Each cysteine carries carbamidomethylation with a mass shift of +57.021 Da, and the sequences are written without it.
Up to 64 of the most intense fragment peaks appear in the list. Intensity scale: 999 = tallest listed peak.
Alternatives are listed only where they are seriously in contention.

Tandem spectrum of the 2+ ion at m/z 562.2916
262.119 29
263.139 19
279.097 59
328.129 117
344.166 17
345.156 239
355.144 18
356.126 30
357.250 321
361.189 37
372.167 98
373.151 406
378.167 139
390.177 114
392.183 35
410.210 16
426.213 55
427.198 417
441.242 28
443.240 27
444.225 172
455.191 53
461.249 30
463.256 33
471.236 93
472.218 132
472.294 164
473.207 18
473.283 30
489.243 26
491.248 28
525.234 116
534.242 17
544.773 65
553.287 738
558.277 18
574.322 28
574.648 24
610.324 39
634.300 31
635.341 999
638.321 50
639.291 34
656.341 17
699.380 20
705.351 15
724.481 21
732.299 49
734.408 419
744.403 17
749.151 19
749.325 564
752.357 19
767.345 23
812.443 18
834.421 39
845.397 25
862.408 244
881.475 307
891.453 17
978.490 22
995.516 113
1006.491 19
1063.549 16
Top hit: QNFVYDIPK
Match probability: 99%
Could also be: none
Modified residues: none | Elemental formula: C53H78N12O15 | Monoisotopic mass: 1122.5710 Da | Error: -2.1 ppm | Share of listed intensity explained: 72% | Cleavages seen: 5 of 8 | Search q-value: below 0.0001 | Protein match: NADH-quinone oxidoreductase subunit I (nuoI, Q1D8T0) | Location: 166-174 | Order taken from the database: Y5-D6, I7-K9
Annotated peaks: 357.25 is y3; 635.34 is y5; 734.41 is y6; 881.48 is y7; 441.24 is y7²⁺; 995.52 is y8; 390.18 is b3; 489.24 is b4; 767.35 is b6; 978.49 is y8-NH3; 372.17 is b3-H2O; 373.15 is b3-NH3; 471.24 is b4-H2O; 472.22 is b4-NH3; 634.30 is b5-H2O; 749.33 is b6-H2O; 862.41 is b7-H2O; 461.25 is a4; 553.29 is precursor-H2O²⁺; 262.12 is int(NF); 263.14 is int(VY); 279.10 is int(YD); 361.19 is int(NFV); 378.17 is int(VYD); 392.18 is int(YDI); 410.21 is int(FVY); 491.25 is int(VYDI); 525.23 is int(FVYD)

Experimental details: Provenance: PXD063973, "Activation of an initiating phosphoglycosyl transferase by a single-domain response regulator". Derived from Myxococcus xanthus DK 1622. The protease used was trypsin. Mass spectrometer Orbitrap Exploris 480, fragmentation HCD.